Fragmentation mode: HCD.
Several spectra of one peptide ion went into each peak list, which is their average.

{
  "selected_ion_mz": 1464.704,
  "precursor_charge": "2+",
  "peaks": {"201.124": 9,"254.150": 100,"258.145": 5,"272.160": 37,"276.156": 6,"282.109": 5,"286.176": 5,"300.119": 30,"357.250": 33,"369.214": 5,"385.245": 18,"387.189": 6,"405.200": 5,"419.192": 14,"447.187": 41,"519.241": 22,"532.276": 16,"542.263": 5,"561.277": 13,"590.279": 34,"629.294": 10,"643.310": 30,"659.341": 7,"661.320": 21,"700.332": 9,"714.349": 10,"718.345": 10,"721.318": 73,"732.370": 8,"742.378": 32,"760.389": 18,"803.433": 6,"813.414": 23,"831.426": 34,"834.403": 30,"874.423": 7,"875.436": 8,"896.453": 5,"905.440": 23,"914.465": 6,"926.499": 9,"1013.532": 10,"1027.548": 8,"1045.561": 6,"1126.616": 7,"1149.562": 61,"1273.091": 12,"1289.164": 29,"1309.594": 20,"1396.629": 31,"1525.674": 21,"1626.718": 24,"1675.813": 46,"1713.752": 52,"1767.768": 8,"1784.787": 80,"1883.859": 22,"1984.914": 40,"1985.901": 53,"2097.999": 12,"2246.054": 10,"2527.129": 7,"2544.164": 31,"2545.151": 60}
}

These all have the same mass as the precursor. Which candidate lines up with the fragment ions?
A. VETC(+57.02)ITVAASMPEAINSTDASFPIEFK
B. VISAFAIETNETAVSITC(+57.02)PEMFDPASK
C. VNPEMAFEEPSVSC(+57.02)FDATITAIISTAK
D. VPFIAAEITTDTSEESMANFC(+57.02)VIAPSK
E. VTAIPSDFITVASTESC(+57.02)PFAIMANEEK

E fits best. Match counts for b and y ions: 1 for A, 2 for B, 1 for C, 1 for D and 23 for E.

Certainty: 99%
Assigned peaks:
mz,ion
276.156,y2
405.200,y3
519.241,y4
590.279,y5
721.318,y6
834.403,y7
905.440,y8
1149.562,y10
1309.594,y11
1396.629,y12
1525.674,y13
1626.718,y14
1713.752,y15
1784.787,y16
1883.859,y17
1984.914,y18
2097.999,y19
2544.164,y23
201.124,b2
272.160,b3
385.245,b4
831.426,b8
1045.561,b10
258.145,y2-H2O
387.189,y3-H2O
1767.768,y16-NH3
2527.129,y23-NH3
254.150,b3-H2O
813.414,b8-H2O
926.499,b9-H2O
1027.548,b10-H2O
1126.616,b11-H2O
357.250,a4
803.433,a8
282.109,internal-PSD-H2O
286.176,internal-TAI
300.119,internal-PSD
369.214,internal-AIPS
447.187,internal-PSDF
661.320,internal-PSDFIT
1985.901,y18 M+1
2545.151,y23 M+1